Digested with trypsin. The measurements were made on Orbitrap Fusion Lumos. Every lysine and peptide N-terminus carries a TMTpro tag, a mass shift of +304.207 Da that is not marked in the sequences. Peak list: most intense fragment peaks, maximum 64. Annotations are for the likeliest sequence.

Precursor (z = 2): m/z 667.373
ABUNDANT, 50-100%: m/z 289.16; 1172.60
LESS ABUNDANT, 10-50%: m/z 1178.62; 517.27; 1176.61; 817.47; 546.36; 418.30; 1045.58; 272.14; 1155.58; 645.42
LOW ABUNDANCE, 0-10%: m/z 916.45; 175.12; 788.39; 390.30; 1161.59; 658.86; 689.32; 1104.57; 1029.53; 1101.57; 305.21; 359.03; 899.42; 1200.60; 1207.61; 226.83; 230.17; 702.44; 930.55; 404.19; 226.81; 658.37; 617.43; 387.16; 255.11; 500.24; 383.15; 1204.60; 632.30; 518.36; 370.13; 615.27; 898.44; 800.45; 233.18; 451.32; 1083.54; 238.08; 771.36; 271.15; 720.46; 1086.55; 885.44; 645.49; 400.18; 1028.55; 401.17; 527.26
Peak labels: y1 175.12, y2 289.16, y3 404.19, y4 517.27, y5 632.30, y6 689.32, y7 788.39, y8 916.45, b1 418.30, b2 546.36, b3 645.42, b4 702.44, b5 817.47, b6 930.55, b7 1045.58, y2-H2O 271.15, y2-NH3 272.14, y3-NH3 387.16, y4-NH3 500.24, y5-NH3 615.27, y7-NH3 771.36, y8-H2O 898.44, y8-NH3 899.42, b5-NH3 800.45, b7-NH3 1028.55, a1 390.30, a2 518.36, a3 617.43, p-H2O 2+ 658.37, p-NH3 2+ 658.86, internal-QVGD 400.18, internal-GDLD 401.17, cleaved tag 305.21
Sequence: LQVGDLDNR
Match confidence: confident, 99%
Elemental formula: C50[13C]7H97N15[15N]2O19
Intensity explained: 61%
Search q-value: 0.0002